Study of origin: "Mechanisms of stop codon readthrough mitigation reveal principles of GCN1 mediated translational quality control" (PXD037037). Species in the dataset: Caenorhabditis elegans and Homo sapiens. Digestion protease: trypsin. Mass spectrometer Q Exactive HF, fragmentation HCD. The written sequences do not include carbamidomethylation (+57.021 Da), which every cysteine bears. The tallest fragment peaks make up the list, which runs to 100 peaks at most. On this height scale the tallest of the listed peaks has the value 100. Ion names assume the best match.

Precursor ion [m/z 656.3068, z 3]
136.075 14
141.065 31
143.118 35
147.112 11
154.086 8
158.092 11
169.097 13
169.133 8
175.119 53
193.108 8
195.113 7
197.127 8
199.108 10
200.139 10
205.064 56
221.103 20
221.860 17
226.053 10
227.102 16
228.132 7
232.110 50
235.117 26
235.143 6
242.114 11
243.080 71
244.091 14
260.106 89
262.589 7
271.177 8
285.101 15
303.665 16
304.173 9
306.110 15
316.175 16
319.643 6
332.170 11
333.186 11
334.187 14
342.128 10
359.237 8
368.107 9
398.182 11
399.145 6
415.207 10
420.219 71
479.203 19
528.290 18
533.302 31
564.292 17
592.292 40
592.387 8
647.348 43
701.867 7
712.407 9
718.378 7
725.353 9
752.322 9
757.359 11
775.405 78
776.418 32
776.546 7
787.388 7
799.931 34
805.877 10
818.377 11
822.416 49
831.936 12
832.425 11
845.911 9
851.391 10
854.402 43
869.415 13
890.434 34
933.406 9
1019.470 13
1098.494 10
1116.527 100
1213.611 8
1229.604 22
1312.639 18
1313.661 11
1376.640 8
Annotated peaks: {"y1": 175.119, "y3": 333.186, "y4": 420.219, "y5": 533.302, "y6": 647.348, "y7": 718.378, "y8": 775.405, "y9": 890.434, "y10": 1019.470, "y11": 1116.527, "y12": 1229.604, "y13": 1376.640, "y14++": 757.359, "y15++": 805.877, "y16++": 854.402, "b2": 260.106, "b7": 851.391, "y1-NH3": 158.092, "y13-CH4SO": 1312.639, "y14-CH4SO++": 725.353, "b7-CH4SO": 787.388, "a2": 232.110, "internal-PP": 195.113, "internal-PE-CO": 199.108, "internal-NL-CO": 200.139, "internal-PE": 227.102, "internal-NL": 228.132, "internal-PH": 235.117, "internal-DGA": 244.091, "internal-HM(ox)": 285.101, "internal-PPH": 332.170, "internal-PED": 342.128, "internal-HM(ox)L": 398.182, "internal-PPHM(ox)": 479.203, "internal-PPHM(ox)L": 592.292}
Likeliest peptide: VCPPHM(ox)LPEDGANLSSAR 0.99
PTMs: oxidation on M6; Calculated mass: 1965.9037 Da; Precursor error: -2.6 ppm; Cleavages seen: 15 of 17; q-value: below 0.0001; Protein: Mitochondrial fission factor (MFF, Q9GZY8); Location: 208-225; Species: Homo sapiens